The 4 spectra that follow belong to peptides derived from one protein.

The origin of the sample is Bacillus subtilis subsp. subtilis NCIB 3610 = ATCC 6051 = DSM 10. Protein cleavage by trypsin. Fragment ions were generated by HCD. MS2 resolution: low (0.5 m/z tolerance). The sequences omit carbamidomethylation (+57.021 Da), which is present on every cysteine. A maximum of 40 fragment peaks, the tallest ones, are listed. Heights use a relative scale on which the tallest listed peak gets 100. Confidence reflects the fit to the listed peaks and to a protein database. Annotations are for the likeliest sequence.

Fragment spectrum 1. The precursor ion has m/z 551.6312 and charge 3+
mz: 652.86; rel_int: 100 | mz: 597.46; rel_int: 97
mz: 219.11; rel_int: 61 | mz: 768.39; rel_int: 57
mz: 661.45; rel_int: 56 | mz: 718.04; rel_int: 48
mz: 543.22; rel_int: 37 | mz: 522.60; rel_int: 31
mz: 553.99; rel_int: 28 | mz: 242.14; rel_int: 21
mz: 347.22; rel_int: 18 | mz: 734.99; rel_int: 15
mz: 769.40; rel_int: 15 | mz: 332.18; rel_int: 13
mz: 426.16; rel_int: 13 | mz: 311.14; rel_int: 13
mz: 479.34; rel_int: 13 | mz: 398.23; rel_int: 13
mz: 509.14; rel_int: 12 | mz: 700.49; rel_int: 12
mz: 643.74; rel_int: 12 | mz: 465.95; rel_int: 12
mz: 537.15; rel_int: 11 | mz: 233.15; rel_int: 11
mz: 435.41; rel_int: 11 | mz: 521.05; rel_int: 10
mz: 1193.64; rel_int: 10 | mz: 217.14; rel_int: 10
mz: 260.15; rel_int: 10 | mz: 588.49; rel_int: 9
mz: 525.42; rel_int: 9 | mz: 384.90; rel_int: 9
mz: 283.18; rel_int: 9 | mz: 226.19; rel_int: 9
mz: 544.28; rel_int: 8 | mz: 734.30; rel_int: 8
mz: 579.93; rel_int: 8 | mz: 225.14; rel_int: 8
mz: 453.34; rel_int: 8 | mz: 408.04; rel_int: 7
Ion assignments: b2 (219.11) | y2-H2O (242.14) | y2 (260.15) | b3 (332.18) | y3 (347.22) | y7^2+ (384.90) | y8^2+ (453.34) | y10^2+ (525.42) | y5 (543.22) | y5 isotope (544.28) | y11^2+ (553.99) | y12-H2O^2+ (588.49) | y12^2+ (597.46) | y13^2+ (661.45) | y14^2+ (718.04) | y7 (768.39) | y7 isotope (769.40) | y12 (1193.64)
Ranking:
1. AFLQSGSGHPQPVSLK: 99%

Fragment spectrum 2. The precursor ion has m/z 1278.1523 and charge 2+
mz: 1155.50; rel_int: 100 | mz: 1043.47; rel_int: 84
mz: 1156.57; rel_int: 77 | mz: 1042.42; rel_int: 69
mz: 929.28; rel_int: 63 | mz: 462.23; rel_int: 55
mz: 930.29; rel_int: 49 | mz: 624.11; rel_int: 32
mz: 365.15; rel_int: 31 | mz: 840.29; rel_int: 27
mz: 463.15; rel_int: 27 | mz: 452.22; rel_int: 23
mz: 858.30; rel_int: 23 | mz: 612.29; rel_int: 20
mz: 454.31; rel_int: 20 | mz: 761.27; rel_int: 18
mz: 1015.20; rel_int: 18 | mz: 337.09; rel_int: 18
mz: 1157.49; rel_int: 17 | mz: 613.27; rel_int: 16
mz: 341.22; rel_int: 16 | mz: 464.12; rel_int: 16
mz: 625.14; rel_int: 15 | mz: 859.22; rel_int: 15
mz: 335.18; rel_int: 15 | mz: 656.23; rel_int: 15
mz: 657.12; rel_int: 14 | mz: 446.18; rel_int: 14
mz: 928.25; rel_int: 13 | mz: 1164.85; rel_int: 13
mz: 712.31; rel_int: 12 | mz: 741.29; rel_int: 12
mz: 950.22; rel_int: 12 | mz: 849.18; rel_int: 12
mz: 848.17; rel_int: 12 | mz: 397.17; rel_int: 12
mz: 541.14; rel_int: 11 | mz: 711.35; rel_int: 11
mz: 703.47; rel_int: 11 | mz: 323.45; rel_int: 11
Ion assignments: y3 (335.18) | a4 (337.09) | b4 (365.15) | y4-NH3 (446.18) | b5 (452.22) | y4 (463.15) | b7 (624.11) | b7 isotope (625.14) | b8 (711.35) | y7 (761.27) | b9-H2O (840.29) | b9 (858.30) | b9 isotope (859.22) | b10 (929.28) | b11 (1042.42) | y21-H2O^2+ (1043.47) | b12 (1155.50) | b12 isotope (1156.57)
Ranking:
1. AGVHSGDSFAILPGPSITSGLQQGMK: 99%

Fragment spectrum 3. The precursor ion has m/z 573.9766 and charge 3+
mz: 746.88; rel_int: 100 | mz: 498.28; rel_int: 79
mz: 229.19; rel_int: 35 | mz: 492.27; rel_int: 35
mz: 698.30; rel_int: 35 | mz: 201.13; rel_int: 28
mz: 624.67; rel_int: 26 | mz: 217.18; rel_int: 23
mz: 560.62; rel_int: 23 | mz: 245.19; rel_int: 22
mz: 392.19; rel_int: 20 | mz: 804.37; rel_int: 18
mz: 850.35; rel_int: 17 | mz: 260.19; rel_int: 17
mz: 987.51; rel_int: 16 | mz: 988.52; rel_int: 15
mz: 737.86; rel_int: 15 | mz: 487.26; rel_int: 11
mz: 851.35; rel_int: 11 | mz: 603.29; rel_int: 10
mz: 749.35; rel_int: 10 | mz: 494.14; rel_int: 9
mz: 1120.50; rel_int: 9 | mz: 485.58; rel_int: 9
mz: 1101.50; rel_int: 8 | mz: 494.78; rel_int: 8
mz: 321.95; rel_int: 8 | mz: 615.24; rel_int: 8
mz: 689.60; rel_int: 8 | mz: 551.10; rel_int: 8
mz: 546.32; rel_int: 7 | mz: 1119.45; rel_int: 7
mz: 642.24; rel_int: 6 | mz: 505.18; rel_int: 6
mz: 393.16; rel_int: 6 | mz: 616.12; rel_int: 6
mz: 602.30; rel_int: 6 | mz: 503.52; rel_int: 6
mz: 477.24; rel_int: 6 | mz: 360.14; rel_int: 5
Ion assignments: a2 (201.13) | b2 (229.19) | y2 (260.19) | b8-H2O^2+ (477.24) | y4 (487.26) | y8^2+ (494.14) | y12^3+ (498.28) | b5-NH3 (603.29) | y10^2+ (624.67) | y11^2+ (698.30) | y12-NH3^2+ or y12-H2O^2+ (737.86) | y12^2+ (746.88) | y6 (749.35) | y13^2+ (804.37) | y7 (850.35) | y7 isotope (851.35) | y8 (987.51)
Ranking:
1. IDPFFLHTFDNIIK: 99%

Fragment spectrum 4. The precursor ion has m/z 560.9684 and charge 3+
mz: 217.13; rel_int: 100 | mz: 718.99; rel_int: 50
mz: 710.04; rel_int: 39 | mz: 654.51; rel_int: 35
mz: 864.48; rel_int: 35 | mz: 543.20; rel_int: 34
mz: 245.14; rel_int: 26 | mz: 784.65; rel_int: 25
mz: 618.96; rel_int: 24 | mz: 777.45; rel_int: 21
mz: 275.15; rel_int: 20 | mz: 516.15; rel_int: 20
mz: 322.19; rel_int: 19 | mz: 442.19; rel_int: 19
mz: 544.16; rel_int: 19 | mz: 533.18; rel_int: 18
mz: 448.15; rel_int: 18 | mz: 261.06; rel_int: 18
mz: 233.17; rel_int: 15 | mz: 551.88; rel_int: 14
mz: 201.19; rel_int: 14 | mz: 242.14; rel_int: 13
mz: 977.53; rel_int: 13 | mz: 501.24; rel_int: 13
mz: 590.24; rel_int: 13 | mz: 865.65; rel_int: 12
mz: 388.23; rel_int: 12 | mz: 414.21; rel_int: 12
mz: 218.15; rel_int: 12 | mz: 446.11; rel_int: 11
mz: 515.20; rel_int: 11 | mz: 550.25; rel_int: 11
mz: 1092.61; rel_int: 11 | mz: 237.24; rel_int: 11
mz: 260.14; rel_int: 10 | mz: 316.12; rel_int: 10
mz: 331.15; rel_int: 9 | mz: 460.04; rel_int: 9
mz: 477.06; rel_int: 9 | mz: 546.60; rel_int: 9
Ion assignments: a2 (217.13) | b2 (245.14) | y2 (275.15) | y3 (388.23) | y4 (501.24) | y10^2+ (590.24) | y11^2+ (618.96) | y12^2+ (654.51) | y13-H2O^2+ (710.04) | y13^2+ (718.99) | y6 (777.45) | y14^2+ (784.65) | y7 (864.48) | y7 isotope (865.65) | y8 (977.53) | y9 (1092.61)
Ranking:
1. LMEAGSDLSFELLKK: 99%

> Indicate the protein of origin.
Carbamoyl phosphate synthase arginine-specific large chain (carB, P18185).

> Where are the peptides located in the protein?
IDPFFLHTFDNIIK (454-467), LMEAGSDLSFELLKK (472-486), AGVHSGDSFAILPGPSITSGLQQGMK (778-803), AFLQSGSGHPQPVSLK (1003-1018).

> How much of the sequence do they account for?
A total of 71 of 1030 residues (7%).